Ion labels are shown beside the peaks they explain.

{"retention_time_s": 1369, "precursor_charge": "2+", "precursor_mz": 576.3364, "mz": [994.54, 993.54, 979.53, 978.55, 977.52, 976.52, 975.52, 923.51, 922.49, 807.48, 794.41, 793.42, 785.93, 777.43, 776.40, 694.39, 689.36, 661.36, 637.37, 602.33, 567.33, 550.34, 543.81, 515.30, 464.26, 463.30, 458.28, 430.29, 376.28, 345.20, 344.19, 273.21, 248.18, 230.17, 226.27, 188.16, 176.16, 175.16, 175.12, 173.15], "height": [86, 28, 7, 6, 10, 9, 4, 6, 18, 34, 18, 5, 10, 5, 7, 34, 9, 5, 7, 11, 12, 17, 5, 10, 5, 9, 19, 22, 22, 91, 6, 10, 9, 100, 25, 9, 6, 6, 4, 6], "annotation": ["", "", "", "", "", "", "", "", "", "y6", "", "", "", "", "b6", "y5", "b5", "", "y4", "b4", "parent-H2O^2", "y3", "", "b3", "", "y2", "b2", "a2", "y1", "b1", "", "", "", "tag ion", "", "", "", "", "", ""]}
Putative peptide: [TMT6plex]-DIGSSSK[TMT6plex] - 99%
Elemental formula: C43[13C]8H88N10[15N]2O17
Theoretical neutral mass: 1150.6599 Da
Precursor mass error: -1.5 ppm
Cleavages seen: 6 of 6
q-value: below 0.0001

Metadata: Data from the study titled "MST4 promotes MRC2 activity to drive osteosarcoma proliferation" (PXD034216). The sample was prepared from Homo sapiens. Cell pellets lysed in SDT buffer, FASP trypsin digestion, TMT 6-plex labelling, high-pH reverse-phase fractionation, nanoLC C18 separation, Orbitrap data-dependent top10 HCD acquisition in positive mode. Recorded for this sample: strain: SaOS-2; material: osteosarcoma cells; tmt mix: MST4 overexpression and empty vector control, three replicates each. Digestion was done with trypsin. Mass spectrometer Orbitrap Fusion, fragmentation HCD.